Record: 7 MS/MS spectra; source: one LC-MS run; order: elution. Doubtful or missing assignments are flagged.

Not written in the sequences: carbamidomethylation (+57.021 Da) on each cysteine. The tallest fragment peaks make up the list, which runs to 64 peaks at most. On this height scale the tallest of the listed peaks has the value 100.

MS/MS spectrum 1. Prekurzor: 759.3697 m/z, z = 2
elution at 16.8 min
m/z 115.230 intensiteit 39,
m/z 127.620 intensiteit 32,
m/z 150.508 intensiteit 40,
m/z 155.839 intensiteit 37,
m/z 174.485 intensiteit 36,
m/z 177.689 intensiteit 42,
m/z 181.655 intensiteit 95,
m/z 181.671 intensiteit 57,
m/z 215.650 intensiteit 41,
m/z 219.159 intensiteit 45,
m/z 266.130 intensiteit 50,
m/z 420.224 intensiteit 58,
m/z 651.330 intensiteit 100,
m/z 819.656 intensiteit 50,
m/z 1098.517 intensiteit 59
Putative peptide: TDRPGKPGSSDTSGR - 60%
Peak annotations: y4 420.224, y13²⁺ 651.330, b11 1098.517

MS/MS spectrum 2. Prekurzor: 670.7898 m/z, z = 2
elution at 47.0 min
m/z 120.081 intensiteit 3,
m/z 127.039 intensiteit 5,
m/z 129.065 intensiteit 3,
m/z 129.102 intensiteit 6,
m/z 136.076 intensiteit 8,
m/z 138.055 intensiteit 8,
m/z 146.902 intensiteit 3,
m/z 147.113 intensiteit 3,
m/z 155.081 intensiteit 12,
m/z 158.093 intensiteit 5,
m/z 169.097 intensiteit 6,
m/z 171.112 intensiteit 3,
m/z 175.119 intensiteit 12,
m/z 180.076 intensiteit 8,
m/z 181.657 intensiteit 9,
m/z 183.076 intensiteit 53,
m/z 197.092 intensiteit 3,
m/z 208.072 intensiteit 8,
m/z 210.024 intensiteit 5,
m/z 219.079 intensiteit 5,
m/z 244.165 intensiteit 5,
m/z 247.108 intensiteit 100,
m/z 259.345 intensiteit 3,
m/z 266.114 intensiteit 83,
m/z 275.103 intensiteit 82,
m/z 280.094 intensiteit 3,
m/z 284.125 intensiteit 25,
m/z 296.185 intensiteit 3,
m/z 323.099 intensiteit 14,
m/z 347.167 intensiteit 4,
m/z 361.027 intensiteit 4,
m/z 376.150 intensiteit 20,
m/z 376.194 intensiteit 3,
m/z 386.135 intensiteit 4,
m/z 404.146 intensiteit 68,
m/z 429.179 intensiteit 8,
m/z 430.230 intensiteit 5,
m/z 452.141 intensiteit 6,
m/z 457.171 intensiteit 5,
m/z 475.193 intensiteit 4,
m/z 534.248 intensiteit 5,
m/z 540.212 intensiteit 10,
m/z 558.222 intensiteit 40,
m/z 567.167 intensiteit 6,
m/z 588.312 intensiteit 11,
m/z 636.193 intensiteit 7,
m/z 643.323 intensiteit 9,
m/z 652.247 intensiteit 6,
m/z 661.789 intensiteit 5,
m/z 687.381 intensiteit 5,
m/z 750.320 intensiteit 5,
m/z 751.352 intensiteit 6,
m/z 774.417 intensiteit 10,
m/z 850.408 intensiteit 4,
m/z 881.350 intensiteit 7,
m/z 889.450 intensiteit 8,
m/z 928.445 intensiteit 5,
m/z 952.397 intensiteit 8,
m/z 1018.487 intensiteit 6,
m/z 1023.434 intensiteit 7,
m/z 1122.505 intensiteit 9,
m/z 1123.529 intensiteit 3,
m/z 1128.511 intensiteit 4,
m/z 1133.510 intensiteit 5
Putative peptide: AM[Oxidation]VAAMTDMNNR - 90%
Peak annotations: y1 +R 175.119, y4 +MNN 534.248, y6 +TD 750.320, y8 +AM 952.397, y9 +A 1023.434, y10 +V 1122.505, b2 +AM[Oxidation] 219.079, y1-NH3 158.093, b2-CH4SO 155.081, prec-H2O²⁺ 661.789

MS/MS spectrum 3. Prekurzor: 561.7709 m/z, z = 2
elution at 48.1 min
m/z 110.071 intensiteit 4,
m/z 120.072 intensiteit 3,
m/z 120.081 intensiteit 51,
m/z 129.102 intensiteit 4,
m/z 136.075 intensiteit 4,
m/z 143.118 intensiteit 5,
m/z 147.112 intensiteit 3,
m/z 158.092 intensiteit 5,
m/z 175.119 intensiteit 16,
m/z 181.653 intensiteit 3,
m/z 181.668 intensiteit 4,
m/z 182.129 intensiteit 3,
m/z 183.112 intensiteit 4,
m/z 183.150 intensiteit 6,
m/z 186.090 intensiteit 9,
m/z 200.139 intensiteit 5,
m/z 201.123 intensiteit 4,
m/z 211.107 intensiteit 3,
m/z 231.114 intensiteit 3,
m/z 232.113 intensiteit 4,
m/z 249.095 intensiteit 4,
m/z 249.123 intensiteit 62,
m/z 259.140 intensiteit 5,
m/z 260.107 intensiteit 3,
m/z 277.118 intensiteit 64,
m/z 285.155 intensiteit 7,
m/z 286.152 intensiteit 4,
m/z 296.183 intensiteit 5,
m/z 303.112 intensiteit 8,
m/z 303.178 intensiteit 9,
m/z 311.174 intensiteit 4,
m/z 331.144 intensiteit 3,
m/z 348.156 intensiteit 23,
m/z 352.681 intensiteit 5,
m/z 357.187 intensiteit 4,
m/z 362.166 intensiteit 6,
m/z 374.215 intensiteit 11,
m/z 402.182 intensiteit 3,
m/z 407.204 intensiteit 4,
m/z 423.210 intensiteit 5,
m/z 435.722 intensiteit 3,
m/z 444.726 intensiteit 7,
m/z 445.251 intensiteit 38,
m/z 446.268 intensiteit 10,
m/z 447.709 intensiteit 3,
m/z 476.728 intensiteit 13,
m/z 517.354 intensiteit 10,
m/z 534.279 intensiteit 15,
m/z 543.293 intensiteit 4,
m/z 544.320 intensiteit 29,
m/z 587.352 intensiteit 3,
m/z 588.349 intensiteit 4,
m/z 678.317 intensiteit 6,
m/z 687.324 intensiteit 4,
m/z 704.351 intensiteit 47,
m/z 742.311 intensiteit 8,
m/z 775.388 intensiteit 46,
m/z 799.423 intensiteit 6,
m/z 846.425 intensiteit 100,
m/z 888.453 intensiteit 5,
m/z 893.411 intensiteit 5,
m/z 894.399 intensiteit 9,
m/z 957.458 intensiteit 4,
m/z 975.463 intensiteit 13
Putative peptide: FEAACVAAGAR - 99%
Peak annotations: y1 +R 175.119, y3 +GA 303.178, y4 +A 374.215, y5 +A 445.251, y6 +V 544.320, y7 +C 704.351, y7²⁺ 352.681, y8 +A 775.388, y9 +A 846.425, y10 +E 975.463, b2 +FE 277.118, b3 +A 348.156, y1-NH3 158.092, y3-NH3 286.152, y4-NH3 357.187, y7-NH3 687.324, y10-H2O 957.458, a2 249.123, internal CV-CO 232.113, internal CV 260.107, internal AAC 303.112, internal ACV 331.144, internal AACV 402.182, F immonium 120.081

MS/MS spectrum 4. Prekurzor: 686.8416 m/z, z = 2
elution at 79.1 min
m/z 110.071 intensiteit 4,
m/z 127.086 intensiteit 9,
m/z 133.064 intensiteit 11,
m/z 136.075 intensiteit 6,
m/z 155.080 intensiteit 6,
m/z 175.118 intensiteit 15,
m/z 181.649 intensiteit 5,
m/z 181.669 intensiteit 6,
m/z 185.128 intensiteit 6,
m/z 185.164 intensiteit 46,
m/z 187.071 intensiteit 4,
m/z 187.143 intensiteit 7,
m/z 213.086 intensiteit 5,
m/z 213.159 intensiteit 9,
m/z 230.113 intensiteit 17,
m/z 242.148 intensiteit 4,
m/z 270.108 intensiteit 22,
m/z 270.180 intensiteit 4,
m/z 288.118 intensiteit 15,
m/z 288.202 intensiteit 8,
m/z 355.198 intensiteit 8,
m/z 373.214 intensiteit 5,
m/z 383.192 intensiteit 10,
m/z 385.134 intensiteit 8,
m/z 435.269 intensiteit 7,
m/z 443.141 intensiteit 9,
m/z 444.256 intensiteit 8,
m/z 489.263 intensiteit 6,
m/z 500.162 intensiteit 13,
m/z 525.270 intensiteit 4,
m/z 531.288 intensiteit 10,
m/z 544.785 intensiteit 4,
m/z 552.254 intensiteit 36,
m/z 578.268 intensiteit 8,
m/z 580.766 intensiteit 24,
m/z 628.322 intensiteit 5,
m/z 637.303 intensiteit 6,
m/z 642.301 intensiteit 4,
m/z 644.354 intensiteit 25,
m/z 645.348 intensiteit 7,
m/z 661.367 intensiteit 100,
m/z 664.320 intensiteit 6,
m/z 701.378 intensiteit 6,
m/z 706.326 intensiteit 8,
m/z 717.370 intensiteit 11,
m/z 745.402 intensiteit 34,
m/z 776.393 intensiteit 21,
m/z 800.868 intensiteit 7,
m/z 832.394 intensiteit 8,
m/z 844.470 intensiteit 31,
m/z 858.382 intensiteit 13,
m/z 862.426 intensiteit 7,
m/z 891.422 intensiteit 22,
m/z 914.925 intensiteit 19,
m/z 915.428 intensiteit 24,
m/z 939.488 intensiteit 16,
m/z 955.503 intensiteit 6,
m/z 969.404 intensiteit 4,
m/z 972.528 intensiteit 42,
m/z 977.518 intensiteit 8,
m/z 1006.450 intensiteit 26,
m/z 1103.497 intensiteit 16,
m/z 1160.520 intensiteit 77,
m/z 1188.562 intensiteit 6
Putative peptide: VIGPDDDPEFLR - 99%
Peak annotations: y1 +R 175.118, y2 +L 288.202, y3 +F 435.269, y5 +PE 661.367, y6 +D 776.393, y7 +D 891.422, y8 +D 1006.450, y9 +P 1103.497, y9²⁺ 552.254, y10 +G 1160.520, y10²⁺ 580.766, y11²⁺ +I 637.303, b2 +VI 213.159, b3 +G 270.180, a2 185.164, internal GP-CO 127.086, internal GP 155.080, internal PD 213.086, internal GPD 270.108, internal IGPD 383.192, internal GPDD 385.134, internal PDDD 443.141
Probably co-isolated: ADTIQVTPQMLR (2+), giving b2 187.071, b3 288.118, y5 644.354, y6 745.402, y7 844.470, y8 972.528

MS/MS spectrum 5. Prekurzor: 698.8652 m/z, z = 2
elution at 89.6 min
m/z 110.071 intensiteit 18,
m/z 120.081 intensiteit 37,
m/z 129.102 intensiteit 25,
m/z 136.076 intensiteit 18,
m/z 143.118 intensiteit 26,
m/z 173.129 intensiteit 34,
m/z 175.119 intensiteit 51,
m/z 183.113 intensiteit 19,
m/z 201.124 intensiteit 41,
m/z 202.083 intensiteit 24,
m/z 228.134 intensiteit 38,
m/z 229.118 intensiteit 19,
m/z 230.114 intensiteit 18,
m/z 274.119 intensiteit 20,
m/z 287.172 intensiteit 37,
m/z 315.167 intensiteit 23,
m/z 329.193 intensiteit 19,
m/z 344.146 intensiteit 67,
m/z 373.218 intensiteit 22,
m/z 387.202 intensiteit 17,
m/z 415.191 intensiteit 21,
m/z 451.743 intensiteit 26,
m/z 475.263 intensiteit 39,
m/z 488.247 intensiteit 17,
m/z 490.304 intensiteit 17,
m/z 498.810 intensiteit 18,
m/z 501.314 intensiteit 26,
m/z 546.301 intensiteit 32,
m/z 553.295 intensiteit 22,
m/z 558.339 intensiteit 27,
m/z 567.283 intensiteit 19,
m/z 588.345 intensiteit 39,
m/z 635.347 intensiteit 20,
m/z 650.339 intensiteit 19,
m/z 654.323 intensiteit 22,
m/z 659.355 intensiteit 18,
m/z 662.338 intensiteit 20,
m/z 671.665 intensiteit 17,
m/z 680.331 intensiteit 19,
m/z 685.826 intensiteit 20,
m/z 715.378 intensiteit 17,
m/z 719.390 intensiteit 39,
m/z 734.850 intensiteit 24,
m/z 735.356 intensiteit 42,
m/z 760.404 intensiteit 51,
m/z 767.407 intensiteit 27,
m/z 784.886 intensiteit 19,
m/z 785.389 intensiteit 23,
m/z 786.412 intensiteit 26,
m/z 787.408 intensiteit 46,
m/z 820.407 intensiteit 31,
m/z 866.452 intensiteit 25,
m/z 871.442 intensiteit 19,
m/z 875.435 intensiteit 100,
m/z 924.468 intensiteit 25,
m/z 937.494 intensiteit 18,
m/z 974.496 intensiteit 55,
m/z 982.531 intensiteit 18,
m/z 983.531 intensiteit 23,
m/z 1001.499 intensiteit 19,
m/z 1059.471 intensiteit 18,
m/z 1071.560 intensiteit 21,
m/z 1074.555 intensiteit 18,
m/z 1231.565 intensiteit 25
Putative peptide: DWLATGEVPVPGR - 85%
Peak annotations: y1 +R 175.119, y3 +PG 329.193, y10 982.531, b3 +DWL 415.191, a2 274.119, a3 387.202
Probably co-isolated: SGGIVTQEAPIHVSNVMVVDSDGKPTR (4+), giving b3 202.083, b4 315.167, y3 373.218, y4 501.314, y5 558.339, y9 974.496

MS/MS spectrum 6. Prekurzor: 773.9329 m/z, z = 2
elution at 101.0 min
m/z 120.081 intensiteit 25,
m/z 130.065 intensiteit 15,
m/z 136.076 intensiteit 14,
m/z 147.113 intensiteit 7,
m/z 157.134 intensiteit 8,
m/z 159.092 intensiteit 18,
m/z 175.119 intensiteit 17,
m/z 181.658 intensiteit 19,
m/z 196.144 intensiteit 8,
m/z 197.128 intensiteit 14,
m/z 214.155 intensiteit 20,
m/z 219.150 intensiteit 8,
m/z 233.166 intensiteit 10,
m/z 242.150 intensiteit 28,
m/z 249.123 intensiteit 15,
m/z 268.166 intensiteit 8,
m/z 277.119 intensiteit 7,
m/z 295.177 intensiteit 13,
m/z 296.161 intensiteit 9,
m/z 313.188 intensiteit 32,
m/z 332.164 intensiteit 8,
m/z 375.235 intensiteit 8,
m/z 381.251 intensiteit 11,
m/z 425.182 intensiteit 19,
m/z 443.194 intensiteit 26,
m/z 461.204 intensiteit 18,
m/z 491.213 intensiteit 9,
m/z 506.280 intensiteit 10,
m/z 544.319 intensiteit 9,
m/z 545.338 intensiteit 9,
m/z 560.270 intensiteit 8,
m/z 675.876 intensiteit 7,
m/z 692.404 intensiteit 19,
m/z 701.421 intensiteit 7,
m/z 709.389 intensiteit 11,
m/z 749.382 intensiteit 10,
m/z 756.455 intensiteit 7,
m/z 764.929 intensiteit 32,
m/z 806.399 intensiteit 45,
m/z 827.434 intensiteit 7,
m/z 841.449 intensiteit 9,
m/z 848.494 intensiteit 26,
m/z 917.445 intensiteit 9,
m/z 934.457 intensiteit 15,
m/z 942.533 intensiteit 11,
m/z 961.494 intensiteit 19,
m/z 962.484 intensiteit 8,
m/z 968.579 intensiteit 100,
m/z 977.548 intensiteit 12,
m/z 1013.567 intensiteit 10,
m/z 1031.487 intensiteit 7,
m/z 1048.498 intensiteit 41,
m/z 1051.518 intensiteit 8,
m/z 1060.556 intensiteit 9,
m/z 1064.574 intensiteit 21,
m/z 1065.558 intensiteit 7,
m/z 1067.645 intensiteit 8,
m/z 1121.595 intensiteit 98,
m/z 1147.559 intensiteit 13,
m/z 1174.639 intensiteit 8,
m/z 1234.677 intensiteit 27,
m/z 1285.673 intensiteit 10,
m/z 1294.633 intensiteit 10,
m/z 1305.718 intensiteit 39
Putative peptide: QLAIGSEGVFGVITR - 98%
Peak annotations: y1 +R 175.119, y5 545.338, y6 +F 692.404, y8 +GV 848.494, y9 +E 977.548, y10 +S 1064.574, y11 +G 1121.595, y12 +I 1234.677, y13 +A 1305.718, b2 +QL 242.150, b3 +A 313.188, b3-H2O 295.177, b3-NH3 296.161, a2 214.155, prec-H2O²⁺ 764.929, F immonium 120.081
Probably co-isolated: LSSPVTQNVTFVNQGGWMLSR (3+), giving y3 375.235, y4 506.280, y7 806.399, y8 934.457, y9 1048.498, y11 1294.633

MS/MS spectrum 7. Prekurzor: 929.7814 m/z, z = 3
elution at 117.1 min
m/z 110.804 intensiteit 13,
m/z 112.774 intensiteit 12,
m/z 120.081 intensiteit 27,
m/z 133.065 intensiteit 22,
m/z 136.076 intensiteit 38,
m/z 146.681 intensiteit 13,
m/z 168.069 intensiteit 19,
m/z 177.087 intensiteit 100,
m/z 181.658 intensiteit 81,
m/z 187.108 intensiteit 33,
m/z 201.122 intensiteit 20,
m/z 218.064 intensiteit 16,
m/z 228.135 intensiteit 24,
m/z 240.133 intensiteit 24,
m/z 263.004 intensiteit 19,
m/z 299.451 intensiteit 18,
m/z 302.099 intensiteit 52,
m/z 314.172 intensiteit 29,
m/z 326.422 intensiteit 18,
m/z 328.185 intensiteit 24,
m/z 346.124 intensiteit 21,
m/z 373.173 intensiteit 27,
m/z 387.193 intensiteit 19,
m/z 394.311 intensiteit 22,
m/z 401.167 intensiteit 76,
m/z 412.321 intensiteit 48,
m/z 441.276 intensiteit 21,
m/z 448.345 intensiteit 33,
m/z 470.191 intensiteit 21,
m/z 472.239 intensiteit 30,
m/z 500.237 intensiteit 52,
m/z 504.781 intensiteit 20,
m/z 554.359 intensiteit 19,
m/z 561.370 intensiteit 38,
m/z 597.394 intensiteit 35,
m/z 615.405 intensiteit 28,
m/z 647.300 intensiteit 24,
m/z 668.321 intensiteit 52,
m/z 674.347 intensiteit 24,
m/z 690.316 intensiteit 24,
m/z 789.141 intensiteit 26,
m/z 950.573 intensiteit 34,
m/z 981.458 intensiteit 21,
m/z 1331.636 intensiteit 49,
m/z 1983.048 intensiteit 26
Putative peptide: ADDVVFSVEALNAYIAANTTTSEEVSA - 60%
Peak annotations: y2 +SA 177.087, b3 +ADD 302.099, b4 +V 401.167, b5 +V 500.237, b6 +F 647.300, b13 1331.636, y4-H2O 387.193, a4 373.173, a5 472.239, internal DVV 314.172, internal SEE 346.124, F immonium 120.081, Y immonium 136.076

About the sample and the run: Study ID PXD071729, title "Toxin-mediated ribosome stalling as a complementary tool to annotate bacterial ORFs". The analysed material came from Mycobacterium tuberculosis H37Rv. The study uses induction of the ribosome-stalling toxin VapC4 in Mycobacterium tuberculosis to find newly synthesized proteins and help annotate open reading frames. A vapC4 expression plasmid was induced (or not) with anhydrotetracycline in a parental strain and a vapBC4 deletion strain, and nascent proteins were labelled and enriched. Digestion enzyme: trypsin. The instrument in this experiment was Orbitrap Eclipse.